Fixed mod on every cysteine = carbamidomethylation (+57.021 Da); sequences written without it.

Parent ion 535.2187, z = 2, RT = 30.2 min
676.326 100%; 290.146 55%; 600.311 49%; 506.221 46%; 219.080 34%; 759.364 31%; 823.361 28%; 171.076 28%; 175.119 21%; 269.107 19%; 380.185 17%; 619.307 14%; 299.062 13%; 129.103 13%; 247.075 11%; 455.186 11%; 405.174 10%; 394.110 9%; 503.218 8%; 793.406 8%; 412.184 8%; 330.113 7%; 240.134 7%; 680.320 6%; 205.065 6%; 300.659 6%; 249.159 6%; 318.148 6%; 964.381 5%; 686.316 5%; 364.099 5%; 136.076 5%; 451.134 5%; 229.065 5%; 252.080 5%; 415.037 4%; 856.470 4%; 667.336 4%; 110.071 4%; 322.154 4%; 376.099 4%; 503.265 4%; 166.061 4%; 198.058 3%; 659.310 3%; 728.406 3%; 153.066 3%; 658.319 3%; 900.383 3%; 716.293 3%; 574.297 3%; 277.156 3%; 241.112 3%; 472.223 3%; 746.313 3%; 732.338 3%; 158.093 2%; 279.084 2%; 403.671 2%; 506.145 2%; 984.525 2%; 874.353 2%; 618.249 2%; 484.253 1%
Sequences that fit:
- DMM(ox)GLTDDR - secure, 99%
Modified residues: oxidation on M3 | Calculated monoisotopic mass: 1068.4216 Da | Precursor mass error: +1.2 ppm | Explained intensity: 63% | Backbone bonds with an ion: 7 of 8 | Taxon: Homo sapiens | Residues whose order the peaks leave open: D1-M2
Assigned peaks: y6 676.326; y2 290.146; y4 506.221; a2 219.080; y7-CH4SO 759.364; y7 823.361; y1 175.119; y7-CH4SO++ 380.185; y5 619.307; b2 247.075; y3 405.174; b3 394.110; precursor-CH4SO++ 503.218; y7++ 412.184; b3-CH4SO 330.113; M(ox)G internal 205.065; M(ox)GL internal 318.148; b4 451.134; b2-H2O 229.065; b3-H2O 376.099; y6-H2O 658.319; b7-CH4SO 716.293; y1-NH3 158.093; MM(ox) internal 279.084; y7-NH3++ 403.671

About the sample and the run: The sample was prepared from Homo sapiens. The digest was prepared with trypsin. The method of fragmentation was HCD.